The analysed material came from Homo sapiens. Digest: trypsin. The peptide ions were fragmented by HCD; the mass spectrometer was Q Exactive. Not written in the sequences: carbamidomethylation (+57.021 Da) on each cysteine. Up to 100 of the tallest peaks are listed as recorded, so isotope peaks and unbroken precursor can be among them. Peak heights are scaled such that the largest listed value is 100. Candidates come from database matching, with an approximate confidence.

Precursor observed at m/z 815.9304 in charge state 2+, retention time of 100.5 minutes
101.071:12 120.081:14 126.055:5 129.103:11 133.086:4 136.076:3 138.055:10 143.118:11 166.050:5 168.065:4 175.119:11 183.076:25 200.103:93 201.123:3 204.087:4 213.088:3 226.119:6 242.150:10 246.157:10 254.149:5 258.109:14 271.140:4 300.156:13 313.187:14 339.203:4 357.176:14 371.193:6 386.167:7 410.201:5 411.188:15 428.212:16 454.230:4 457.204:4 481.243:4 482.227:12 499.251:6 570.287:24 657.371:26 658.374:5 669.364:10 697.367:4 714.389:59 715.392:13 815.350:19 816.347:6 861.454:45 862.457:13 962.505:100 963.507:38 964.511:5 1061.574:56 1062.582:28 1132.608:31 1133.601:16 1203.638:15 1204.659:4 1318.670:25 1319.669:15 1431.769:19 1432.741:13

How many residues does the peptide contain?
Length: 16 residues.

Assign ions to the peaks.
175.119 (y1), 246.157 (y2), 657.371 (y6), 714.389 (y7), 861.454 (y8), 962.505 (y9), 1061.574 (y10), 1132.608 (y11), 1203.638 (y12), 1318.670 (y13), 1431.769 (y14), 200.103 (b2), 313.187 (b3), 428.212 (b4), 499.251 (b5), 570.287 (b6), 669.364 (b7), 697.367 (y7-NH3), 183.076 (b2-NH3), 410.201 (b4-H2O), 411.188 (b4-NH3), 481.243 (b5-H2O), 482.227 (b5-NH3), 201.123 (internal VT), 242.150 (internal QL), 258.109 (internal DAA), 300.156 (internal LDA), 357.176 (internal QLD), 371.193 (internal LDAA), 101.071 (immonium Q), 120.081 (immonium F), 658.374 (y6 isotope), 715.392 (y7 isotope), 862.457 (y8 isotope), 963.507 (y9 isotope), 964.511 (y9 2nd isotope), 1062.582 (y10 isotope), 1319.669 (y13 isotope)

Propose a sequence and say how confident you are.
- AQLDAAVTFGPSQVAR [0.99]

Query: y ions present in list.
y1, y2, y6, y7, y8, y9, y10, y11, y12, y13 and y14.

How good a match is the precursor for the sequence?
A theoretical m/z of 815.9310 puts the error at -0.7 ppm.